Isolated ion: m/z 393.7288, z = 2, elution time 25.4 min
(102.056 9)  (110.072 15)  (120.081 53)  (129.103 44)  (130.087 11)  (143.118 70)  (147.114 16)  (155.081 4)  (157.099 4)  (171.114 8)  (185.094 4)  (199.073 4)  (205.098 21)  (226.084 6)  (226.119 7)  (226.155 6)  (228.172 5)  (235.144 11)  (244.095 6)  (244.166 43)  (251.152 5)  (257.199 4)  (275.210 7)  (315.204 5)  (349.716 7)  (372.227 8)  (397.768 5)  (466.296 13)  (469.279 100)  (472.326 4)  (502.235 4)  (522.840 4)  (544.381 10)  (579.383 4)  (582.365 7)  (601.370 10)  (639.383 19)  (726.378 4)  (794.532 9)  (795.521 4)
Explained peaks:
imm(F)	120.081
y1-H2O	129.103
y1-NH3	130.087
internal GI-CO	143.118
y1	147.114
internal PG	155.081
internal GI	171.114
b2	205.098
internal PGA	226.119
y2-H2O	226.155
y5++	235.144
y2	244.166
y3	315.204
y4	372.227
y5	469.279
y6	582.365
y7	639.383
Candidate: FGIPGAPK - high, 99%
PTMs: none
Chemical formula: C38H59N9O9
Monoisotopic mass: 785.4436 Da
Mass error: -0.7 ppm
Backbone bonds with an ion: 7 of 7
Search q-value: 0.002
Residues the ladder does not order: none

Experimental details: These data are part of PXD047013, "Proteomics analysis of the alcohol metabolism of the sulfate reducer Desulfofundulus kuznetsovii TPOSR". organism=Desulfofundulus sp. TPOSR. Recorded for this sample: strain: TPOSR (DSM 110707); genome: GCF_011393055.1; material: cells; treatment: lactate (20 mM) as electron donor; time: mid-exponential phase. Protein digestion was performed with trypsin. Recorded with HCD fragmentation (instrument: Orbitrap Exploris 480).